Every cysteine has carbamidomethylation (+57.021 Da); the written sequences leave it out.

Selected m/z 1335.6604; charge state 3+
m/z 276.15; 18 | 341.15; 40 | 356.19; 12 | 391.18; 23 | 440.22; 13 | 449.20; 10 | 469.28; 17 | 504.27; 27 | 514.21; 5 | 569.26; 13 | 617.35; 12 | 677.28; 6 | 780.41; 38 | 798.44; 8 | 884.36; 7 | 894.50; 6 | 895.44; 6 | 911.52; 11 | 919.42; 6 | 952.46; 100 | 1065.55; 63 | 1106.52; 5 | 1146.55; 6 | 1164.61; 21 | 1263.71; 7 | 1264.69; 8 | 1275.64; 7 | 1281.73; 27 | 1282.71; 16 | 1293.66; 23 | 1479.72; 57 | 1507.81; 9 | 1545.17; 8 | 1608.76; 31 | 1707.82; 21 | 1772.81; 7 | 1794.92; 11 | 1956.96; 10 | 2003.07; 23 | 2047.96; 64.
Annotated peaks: 391.18 y3, 504.27 y4, 617.35 y5, 780.41 y6, 895.44 y7, 952.46 y8, 1065.55 y9, 1164.61 y10, 1293.66 y11, 1479.72 y13, 1608.76 y14, 1707.82 y15, 2047.96 y18, 469.28 b4, 911.52 b8, 1281.73 b11, 1507.81 b13, 1794.92 b16, 1275.64 y11-18, 894.50 b8-17, 1263.71 b11-18, 1264.69 b11-17, 341.15 internal-NPE, 356.19 internal-INQ, 440.22 internal-PNEV, 449.20 internal-IGDY, 514.21 internal-PETGE, 569.26 internal-PNEVE, 677.28 internal-PETGEY
Top hit: LINQLTEVQKNPETGEYPNEVEGEEVIGDYIIDEK - firm
Modifications: none; Chemical formula: C175H274N42O65; Mass error: +4.2 ppm; Bonds covered: 18 of 34; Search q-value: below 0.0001; Source protein: Protein translocase subunit SecA (secA, A0AAE6M922); Neutral mass: 4003.959 Da; Stretches of unproven order: L1-Q4, L5-V8, Q9-N11, P12-E13, T14-E16, P18-E20, G23-E24, D33-K35

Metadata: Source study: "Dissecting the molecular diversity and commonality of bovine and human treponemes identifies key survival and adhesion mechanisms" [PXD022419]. Experimental condition: organism: Treponema phagedenis; material: cell pellet. Protein cleavage by trypsin. Mass spectrometer used: Q Exactive.